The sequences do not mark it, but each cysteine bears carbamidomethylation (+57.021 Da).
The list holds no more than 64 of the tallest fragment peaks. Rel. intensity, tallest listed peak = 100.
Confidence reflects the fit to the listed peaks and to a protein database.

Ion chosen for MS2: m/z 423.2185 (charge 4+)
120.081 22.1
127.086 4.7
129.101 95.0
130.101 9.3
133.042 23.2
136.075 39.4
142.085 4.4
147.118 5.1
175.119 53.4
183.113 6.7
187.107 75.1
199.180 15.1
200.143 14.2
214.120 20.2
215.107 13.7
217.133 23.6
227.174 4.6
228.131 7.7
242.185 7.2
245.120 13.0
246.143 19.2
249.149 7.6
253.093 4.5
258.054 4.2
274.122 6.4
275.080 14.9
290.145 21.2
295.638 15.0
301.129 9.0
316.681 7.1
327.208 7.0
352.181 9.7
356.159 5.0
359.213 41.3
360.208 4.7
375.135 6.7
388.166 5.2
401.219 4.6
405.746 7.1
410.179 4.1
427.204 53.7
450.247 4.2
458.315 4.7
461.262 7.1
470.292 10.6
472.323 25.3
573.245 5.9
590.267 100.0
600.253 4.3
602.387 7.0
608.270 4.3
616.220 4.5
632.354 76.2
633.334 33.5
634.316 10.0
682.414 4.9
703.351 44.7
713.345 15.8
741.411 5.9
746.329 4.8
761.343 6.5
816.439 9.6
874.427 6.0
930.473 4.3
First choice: LKPFNCNLLYHDR (prob. 99%)
Elemental formula: C76H116N22O20S
Calculated monoisotopic mass: 1688.8457 Da
Precursor error: -0.5 ppm
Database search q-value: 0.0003
Source protein: Formate dehydrogenase, mitochondrial (MUK42_00047, A0A9E7FBA6)
Order taken from the database: L1-K2, P3-C6
Ions assigned: imm(F) at 120.08 | imm(C(cam)) at 133.04 | imm(Y) at 136.08 | y1 at 175.12 | b2 at 242.19 | y2 at 290.15 | y4²⁺ at 295.64 | y5²⁺ at 352.18 | internal-CNL at 388.17 | y3-NH3 at 410.18 | y3 at 427.20 | y4-NH3 at 573.25 | y4 at 590.27 | y5 at 703.35 | internal-PFNCNL at 746.33 | y6 at 816.44 | b7 at 874.43 | y7 at 930.47

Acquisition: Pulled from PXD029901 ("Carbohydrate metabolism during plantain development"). Biological source: Musa AAB Group. Sample details: material: fruit pulp; extract: phenol extraction, ammonium acetate precipitation, tryptic digest. Digest: trypsin. The instrument in this experiment was Q Exactive.